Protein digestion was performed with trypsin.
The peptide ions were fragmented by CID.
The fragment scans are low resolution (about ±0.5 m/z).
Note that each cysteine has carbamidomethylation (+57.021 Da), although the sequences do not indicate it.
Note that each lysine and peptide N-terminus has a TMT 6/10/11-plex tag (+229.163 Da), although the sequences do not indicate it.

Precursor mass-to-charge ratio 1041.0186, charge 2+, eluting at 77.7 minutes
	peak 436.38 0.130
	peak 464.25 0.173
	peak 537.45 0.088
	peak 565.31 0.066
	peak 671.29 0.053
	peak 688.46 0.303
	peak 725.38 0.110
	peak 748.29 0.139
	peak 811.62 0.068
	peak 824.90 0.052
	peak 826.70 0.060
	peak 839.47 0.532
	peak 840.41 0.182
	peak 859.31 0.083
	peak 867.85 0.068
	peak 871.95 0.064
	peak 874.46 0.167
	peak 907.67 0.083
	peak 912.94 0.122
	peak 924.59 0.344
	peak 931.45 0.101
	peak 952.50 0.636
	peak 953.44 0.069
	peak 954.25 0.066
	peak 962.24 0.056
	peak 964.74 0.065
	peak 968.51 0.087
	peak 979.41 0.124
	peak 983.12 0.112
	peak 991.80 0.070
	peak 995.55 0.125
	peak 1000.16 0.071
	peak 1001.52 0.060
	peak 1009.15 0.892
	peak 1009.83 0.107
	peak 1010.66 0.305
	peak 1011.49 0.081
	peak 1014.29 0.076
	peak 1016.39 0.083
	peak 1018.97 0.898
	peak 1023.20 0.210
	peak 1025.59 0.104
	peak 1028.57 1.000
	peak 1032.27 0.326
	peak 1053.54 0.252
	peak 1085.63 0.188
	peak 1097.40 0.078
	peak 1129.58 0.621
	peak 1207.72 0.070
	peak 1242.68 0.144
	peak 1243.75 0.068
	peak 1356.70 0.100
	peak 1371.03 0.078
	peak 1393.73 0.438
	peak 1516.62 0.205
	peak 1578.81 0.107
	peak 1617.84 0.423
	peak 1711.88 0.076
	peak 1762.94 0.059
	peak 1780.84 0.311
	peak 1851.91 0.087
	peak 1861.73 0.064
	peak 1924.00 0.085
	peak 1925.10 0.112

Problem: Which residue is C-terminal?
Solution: Arginine, i.e. R.

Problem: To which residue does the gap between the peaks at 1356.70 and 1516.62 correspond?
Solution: Measured gap 159.92 versus residue mass 160.03: a match to cysteine (C) with carbamidomethylation.

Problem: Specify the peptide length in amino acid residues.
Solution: 17 amino acid residues.

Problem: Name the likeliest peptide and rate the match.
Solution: AYTCNITPGGEGQSLQR (0.99)

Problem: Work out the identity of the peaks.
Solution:
688.46  y6
874.46  y8
931.45  y9
1028.57  y10
1129.58  y11
1242.68  y12
1356.70  y13
1516.62  y14
1617.84  y15
1780.84  y16
464.25  b2
565.31  b3
725.38  b4
839.47  b5
952.50  b6
1053.54  b7
1207.72  b9
1393.73  b11
1578.81  b13
671.29  y6-NH3
1762.94  y16-H2O
436.38  a2
537.45  a3
924.59  a6
1025.59  a7
1032.27  prec-H2O++
840.41  b5 isotope
953.44  b6 isotope
1243.75  y12 isotope

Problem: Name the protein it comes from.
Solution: Zinc transporter ZIP13 (Slc39a13, Q8BZH0), residues 131 to 147.